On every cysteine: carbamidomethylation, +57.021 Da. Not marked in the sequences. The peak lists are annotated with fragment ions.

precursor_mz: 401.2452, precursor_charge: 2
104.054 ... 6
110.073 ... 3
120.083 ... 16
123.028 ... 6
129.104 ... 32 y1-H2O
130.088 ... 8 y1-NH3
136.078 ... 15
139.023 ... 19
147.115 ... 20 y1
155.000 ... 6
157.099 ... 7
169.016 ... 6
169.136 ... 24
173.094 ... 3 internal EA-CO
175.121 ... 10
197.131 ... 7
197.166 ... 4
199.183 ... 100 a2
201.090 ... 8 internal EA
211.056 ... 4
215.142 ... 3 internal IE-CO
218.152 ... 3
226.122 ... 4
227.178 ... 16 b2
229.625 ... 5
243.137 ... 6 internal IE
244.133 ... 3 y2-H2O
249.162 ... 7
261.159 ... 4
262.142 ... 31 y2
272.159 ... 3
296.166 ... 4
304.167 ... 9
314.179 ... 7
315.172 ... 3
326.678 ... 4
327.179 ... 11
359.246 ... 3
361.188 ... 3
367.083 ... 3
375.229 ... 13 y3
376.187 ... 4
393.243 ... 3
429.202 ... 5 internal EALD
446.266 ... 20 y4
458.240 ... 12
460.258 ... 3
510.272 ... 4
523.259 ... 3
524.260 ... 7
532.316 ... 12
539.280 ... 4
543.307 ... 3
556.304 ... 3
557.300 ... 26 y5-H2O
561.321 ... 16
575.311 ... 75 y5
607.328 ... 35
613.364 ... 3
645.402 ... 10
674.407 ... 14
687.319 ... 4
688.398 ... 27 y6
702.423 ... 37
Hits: {"LIEALDK": 0.90}
Mods: none; Explained intensity: 51%; Backbone bonds with an ion: 6 of 6; Measured neutral mass: 800.476 Da; Residues whose order the peaks leave open: none

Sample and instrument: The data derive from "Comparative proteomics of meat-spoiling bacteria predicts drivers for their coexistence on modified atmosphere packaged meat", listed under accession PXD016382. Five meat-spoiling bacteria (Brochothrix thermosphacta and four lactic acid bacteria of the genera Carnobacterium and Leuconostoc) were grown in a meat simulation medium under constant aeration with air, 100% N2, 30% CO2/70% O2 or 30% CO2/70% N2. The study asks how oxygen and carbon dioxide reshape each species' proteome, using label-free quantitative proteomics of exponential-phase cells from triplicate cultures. Protease used: trypsin. MS2 spectra: HCD, acquired on Q Exactive HF-X.